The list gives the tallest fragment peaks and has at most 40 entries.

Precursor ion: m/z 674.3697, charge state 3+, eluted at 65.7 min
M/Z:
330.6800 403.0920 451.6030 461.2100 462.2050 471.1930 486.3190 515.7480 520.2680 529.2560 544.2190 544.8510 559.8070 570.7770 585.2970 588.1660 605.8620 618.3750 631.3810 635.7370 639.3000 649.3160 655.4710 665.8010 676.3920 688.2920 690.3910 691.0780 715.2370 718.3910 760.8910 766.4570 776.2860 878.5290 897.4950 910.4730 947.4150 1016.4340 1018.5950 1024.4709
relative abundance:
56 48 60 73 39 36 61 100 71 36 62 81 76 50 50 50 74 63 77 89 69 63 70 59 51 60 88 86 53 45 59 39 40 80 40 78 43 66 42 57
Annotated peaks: {"y6": 618.38, "y8": 878.53}
Shortlist:
- ELMPFTDVPILFVSALTK: 0.60
Precursor neutral mass: 2020.087 Da

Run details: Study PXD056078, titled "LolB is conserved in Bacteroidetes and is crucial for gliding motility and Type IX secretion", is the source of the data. Taxonomy: Flavobacterium johnsoniae. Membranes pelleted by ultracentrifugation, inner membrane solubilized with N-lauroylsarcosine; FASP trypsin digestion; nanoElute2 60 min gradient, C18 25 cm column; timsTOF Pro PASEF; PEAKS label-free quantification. Digest: trypsin. The instrument was timsTOF Pro.